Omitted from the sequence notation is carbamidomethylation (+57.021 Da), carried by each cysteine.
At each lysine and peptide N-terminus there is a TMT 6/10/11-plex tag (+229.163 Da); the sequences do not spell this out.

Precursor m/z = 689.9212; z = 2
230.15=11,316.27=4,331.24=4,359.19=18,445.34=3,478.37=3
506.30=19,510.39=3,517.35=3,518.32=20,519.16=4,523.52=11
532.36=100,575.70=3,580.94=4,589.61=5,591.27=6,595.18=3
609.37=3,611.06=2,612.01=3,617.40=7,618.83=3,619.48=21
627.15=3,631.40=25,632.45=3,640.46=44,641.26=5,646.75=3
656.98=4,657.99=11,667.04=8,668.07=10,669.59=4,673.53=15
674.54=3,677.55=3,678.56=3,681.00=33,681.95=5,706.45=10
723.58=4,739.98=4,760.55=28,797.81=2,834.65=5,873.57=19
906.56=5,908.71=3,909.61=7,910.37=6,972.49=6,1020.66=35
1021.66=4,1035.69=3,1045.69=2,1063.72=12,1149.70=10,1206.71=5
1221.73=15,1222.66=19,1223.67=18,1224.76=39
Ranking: {"EFLSKPTV": "99%"}
Elemental formula: C59[13C]8H109N11[15N]2O17
Precursor mass error: +0.4 ppm
Matched intensity: 52%
Backbone bonds with an ion: 6 of 7
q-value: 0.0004
Source protein: Cytosolic phospholipase A2 (Pla2g4a, P47713)
Protein positions: 741-748
Ions assigned: 316.27 -> y3; 331.24 -> a1; 359.19 -> b1; 478.37 -> a2; 506.30 -> b2; 523.52 -> b5-H2O++; 532.36 -> b5++; 619.48 -> b3; 631.40 -> b7++; 673.53 -> y4; 674.54 -> y4 13C; 681.00 -> precursor-H2O++; 706.45 -> b4; 760.55 -> y5; 873.57 -> y6; 1020.66 -> y7; 1021.66 -> y7 13C; 1035.69 -> a5; 1045.69 -> b5-H2O; 1063.72 -> b5

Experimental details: Species sampled: Mus musculus. Recorded for this sample: strain: NIH3T3; material: cell lysate; extract: biotinylated 20(S)-hydroxycholesterol probe pulldown; method: TMT6plex labelling, real-time search. Cleaved with trypsin. Spectra were acquired by CID fragmentation. Fragment m/z values are accurate only to about 0.5.